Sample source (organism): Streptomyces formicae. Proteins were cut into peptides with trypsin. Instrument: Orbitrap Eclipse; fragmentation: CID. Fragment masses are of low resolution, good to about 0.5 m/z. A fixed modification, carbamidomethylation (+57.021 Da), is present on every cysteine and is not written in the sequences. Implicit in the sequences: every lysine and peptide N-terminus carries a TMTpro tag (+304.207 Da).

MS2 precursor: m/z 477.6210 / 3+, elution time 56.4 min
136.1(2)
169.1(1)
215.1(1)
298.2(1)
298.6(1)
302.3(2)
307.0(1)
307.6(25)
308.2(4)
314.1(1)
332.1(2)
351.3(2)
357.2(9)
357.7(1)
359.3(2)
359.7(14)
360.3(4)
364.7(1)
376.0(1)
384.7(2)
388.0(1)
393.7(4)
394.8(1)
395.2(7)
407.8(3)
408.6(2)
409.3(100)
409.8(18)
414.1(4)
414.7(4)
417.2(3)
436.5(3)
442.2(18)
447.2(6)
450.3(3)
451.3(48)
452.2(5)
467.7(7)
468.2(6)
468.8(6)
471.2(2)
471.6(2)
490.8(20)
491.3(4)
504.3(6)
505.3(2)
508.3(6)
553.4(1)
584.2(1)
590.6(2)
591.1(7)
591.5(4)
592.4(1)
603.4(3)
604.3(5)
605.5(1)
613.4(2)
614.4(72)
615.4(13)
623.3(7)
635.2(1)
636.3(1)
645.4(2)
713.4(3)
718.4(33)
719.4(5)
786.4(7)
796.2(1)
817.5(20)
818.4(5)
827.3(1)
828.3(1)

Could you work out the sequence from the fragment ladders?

Charge 3+ and m/z 477.6210 put the neutral mass of the precursor at 1429.841 Da.

y ladder from the C-terminus, baseline water + proton = 19.018:
y1 451.3: +432.3 = K(+304.21)
y2 614.4: +163.1 = Y
y3 713.4: +99.0 = V
Spacing between the final y ion and MH+: 717.4 = a gap of unknown composition

b-ion ladder, read starting at the N-terminus, from a single proton (1.007):
b2 504.3: +503.3 = a gap that fits A + Q, after taking off the terminal +304.21 (order open)
b3 603.4: +99.1 = V
b4 718.4: +115.0 = D
b5 817.5: +99.1 = V
MH+ minus water minus the last b ion: 595.3 = a gap that fits K(+304.21) + Y (order open)

Reading, N- to C-terminus: {503.3}VDVYK (unresolved stretches are given as masses).

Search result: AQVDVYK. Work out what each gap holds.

[+304.2071]-AQ accounts for the 503.3 gap (calc. 503.303).
Whole peptide: calculated 1429.843 Da, measured 1429.841.

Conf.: near certain
Peaks accounted for:
409.3: b5++
614.4: y2
451.3: y1
718.4: b4
307.6: y2++
490.8: b6++
817.5: b5
359.7: b4++
615.4: y2 isotope
357.2: y3++
504.3: b2
719.4: b4 isotope
452.2: y1 isotope
818.4: b5 isotope
414.7: y4++
713.4: y3
603.4: b3
505.3: b2 isotope
136.1: Y immonium